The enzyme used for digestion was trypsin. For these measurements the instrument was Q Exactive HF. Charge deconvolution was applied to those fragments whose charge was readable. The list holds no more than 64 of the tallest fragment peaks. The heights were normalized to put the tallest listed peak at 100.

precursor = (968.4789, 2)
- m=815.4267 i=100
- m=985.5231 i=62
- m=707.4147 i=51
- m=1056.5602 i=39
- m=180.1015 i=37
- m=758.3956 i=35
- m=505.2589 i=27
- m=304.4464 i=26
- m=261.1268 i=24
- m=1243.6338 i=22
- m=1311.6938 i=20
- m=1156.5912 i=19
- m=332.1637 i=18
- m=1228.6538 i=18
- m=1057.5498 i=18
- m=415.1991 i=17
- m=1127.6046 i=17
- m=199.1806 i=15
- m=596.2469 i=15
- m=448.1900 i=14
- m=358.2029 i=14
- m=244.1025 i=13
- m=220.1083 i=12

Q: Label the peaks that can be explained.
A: {"505.2589": "y4", "758.3956": "y7", "815.4267": "y8", "985.5231": "y10", "1056.5602": "y11", "1127.6046": "y12", "1228.6538": "y13", "261.1268": "b2", "332.1637": "b3", "358.2029": "y3-H2O", "1311.6938": "y14-CH4SO", "415.1991": "b4-H2O"}

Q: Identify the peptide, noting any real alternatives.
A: LM[Oxidation]ATQM[Oxidation]TAAGLGPGVEQTK
Match confidence: confident, 99%

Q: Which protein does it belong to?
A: Symplekin (SYMPK, Q92797), residues 452 to 470.

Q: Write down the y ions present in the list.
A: y4, y7, y8, y10, y11, y12 and y13.

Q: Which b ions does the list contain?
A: b2 and b3.